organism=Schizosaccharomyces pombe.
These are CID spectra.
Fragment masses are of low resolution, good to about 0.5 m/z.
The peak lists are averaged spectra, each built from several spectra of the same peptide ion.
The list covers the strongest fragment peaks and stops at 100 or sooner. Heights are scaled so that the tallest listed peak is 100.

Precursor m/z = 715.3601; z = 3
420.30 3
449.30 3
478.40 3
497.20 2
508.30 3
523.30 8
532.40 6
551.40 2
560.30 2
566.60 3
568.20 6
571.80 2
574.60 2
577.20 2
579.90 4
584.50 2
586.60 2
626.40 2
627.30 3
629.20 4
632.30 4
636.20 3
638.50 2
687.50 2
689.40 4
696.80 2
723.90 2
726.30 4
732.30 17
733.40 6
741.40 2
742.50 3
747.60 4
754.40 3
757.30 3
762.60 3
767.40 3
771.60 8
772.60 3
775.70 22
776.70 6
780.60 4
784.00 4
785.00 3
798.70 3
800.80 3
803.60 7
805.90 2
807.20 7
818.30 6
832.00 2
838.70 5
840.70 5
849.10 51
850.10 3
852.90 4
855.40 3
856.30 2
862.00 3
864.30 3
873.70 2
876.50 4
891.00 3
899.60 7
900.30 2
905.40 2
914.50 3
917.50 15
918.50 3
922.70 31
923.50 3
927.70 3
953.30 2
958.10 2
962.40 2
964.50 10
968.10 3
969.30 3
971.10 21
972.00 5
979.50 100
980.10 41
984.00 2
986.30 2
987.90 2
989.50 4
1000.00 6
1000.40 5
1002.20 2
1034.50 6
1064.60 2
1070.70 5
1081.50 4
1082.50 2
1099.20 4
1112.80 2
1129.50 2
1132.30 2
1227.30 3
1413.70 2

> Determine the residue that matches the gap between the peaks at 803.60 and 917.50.
Spacing 113.90 -> asparagine (N), residue mass 114.04.

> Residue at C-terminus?
Lysine (K).

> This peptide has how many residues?
The peptide has 19 residues.

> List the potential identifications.
SVNFFYDLLKNAEANAEAK
Conf.: 0.99
Other candidates: nothing close

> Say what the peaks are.
y5	532.40
y7	732.30
y7 M+1	733.40
b13²⁺	771.60
y14²⁺	775.70
y8	803.60
y15²⁺	849.10
y9	917.50
y9 M+1	918.50
y16²⁺	922.70
y17²⁺	979.50

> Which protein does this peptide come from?
Large ribosomal subunit protein uL22B (rpl1702, O59794), residues 87 to 105.

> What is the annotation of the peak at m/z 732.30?
Ion y7 is the peak at m/z 732.30: the last 7 residues (EANAEAK), charge 1+.